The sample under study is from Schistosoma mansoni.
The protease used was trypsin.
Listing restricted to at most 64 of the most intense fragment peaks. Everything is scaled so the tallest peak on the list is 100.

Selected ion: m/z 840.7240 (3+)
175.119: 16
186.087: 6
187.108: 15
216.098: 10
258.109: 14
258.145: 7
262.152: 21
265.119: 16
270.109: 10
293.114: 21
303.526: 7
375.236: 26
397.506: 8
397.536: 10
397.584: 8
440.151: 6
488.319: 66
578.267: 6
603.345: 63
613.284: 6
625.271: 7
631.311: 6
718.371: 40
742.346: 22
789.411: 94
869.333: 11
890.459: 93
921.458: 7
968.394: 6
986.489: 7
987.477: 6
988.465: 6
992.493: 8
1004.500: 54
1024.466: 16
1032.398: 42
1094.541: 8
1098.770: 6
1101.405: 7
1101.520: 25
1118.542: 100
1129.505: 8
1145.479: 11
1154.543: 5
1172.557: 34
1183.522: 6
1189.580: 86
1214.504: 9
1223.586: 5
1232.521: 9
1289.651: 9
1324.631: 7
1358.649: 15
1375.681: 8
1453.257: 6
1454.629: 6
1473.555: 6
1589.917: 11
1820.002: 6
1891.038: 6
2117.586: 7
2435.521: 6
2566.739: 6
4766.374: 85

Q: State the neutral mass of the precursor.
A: With 1.00728 as the proton mass, (m/z − 1.00728) × 3 = 2519.150 Da.

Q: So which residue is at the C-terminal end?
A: R = arginine.

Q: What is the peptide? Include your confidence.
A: YEM(+15.99)GKEDYISVANNTADDIISR (confidence 0.99)

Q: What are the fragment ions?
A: y1 = 175.119, internal AN = 186.087, internal SV = 187.108, internal NT = 216.098, internal KE = 258.145, y2 = 262.152, a2 = 265.119, b2 = 293.114, y3 = 375.236, b3 = 440.151, y4 = 488.319, y5 = 603.345, b5 = 625.271, y6 = 718.371, y7 = 789.411, b7 = 869.333, y8 = 890.459, b8-CH4SO = 968.394, y9-H2O = 986.489, y9-NH3 = 987.477, y9 = 1004.500, b8 = 1032.398, y10-NH3 = 1101.520, y10 = 1118.542, b9 = 1145.479, y11-NH3 = 1172.557, y11 = 1189.580, b10-H2O = 1214.504, b10 = 1232.521, y13-NH3 = 1358.649, y13 = 1375.681

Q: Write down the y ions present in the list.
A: y1, y2, y3, y4, y5, y6, y7, y8, y9, y10, y11 and y13.

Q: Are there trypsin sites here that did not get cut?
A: 1, located after K5.

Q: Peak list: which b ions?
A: b2, b3, b5, b7, b8, b9 and b10.

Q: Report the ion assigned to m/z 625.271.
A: The ion observed at m/z 625.271 is b5. It represents the first 5 residues (YEMGK), charge 1+.